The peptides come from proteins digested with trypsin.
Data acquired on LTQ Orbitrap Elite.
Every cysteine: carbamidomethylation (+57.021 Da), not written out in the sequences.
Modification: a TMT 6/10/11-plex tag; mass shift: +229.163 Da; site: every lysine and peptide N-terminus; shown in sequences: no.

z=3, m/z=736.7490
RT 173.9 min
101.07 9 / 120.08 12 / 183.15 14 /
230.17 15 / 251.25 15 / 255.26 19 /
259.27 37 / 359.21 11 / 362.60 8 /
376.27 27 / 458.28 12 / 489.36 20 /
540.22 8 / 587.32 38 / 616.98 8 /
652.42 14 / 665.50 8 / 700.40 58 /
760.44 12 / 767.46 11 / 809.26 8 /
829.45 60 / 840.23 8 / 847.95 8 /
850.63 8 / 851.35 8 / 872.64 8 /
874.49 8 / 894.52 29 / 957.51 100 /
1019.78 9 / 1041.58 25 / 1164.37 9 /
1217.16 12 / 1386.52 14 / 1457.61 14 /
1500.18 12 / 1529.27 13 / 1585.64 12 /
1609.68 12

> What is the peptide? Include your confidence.
EVELEQPIFGANYIK [very strong]

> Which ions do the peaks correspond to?
376.27 → y1+
489.36 → y2+
652.42 → y3+
894.52 → y6+
1041.58 → y7+
359.21 → b1+
458.28 → b2+
587.32 → b3+
700.40 → b4+
829.45 → b5+
957.51 → b6+
101.07 → immonium Q
120.08 → immonium F
230.17 → cleaved tag

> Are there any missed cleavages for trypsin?
No missed cleavages.

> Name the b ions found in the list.
b1, b2, b3, b4, b5 and b6.

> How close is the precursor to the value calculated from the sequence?
m/z calculated: 736.7487. Resulting error: +0.4 ppm.

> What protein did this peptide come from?
GRAM domain-containing protein (MGAL_10B060200, A0A8B6DKA1), residues 77 to 91.